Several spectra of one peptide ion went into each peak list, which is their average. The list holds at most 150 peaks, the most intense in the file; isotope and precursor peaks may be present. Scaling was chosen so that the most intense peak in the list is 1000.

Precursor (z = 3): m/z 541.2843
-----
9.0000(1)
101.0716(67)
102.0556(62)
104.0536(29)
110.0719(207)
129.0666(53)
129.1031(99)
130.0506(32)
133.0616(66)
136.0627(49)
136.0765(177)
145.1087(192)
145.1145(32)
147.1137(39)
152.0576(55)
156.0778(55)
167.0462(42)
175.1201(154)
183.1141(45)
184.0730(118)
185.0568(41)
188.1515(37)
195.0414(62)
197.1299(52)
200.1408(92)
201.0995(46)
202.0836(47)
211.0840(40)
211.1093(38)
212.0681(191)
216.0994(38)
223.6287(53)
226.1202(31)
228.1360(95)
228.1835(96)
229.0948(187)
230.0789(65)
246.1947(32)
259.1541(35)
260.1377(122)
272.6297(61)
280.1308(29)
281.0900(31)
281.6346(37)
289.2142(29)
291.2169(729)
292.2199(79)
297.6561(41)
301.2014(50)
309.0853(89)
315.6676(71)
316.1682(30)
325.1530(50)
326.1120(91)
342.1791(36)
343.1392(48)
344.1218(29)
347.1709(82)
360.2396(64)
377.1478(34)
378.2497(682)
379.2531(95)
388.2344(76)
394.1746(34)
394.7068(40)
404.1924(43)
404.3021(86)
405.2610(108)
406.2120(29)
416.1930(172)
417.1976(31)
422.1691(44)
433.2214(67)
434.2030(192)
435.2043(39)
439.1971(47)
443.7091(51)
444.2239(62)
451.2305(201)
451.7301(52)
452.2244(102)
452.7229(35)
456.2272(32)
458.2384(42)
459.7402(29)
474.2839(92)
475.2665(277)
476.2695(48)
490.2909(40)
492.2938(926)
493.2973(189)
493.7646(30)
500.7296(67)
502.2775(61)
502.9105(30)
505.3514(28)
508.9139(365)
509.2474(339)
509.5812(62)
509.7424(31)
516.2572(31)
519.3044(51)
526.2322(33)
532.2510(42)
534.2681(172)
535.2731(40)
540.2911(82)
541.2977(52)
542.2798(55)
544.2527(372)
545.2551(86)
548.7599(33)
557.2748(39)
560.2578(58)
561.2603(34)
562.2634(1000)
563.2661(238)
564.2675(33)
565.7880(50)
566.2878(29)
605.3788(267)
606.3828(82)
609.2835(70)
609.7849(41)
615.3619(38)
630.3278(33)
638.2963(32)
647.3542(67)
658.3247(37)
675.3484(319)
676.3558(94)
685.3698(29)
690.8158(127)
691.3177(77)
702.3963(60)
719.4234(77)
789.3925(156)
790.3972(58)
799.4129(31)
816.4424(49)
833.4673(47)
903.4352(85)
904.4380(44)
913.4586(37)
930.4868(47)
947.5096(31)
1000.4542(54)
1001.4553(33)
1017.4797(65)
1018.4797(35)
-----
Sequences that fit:
  (+144.10)-DSSQINNNLNSK(+144.10): 0.99
Modifications: an iTRAQ 4-plex tag on the N-terminus and an iTRAQ 4-plex tag on K12
Elemental formula: C60[13C]6H112N20[15N]2O25
Monoisotopic mass: 1620.8311 Da
Order not shown by the fragments: none
What each peak is:
101.07,imm. Q
145.11,intact tag
184.07,int NS-H2O
200.14,int IN-CO
201.10,int NN-CO
202.08,int NS
216.10,int SQ
228.14,int IN
229.09,int NN
260.14,b1
291.22,y1
292.22,y1 isotope
342.18,int INN
343.14,int NNN
347.17,b2
360.24,y2-H2O
378.25,y2
379.25,y2 isotope
406.21,a3
416.19,b3-H2O
417.20,b3-H2O isotope
434.20,b3
435.20,b3 isotope
456.23,int INNN
474.28,y3-H2O
475.27,y3-NH3
476.27,y3-NH3 isotope
492.29,y3
493.30,y3 isotope
534.27,a4
535.27,a4 isotope
544.25,b4-H2O
545.26,b4-H2O isotope
562.26,b4
563.27,b4 isotope
564.27,b4 2nd isotope
605.38,y4
606.38,y4 isotope
647.35,a5
658.32,b5-NH3
675.35,b5
676.36,b5 isotope
702.40,y5-NH3
719.42,y5
789.39,b6
790.40,b6 isotope
816.44,y6-NH3
833.47,y6
903.44,b7
904.44,b7 isotope
930.49,y7-NH3
947.51,y7
1000.45,b8-NH3
1001.46,b8-NH3 isotope
1017.48,b8
1018.48,b8 isotope

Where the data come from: Organism of origin: Plasmodium falciparum. The technique used to fragment the peptides was HCD.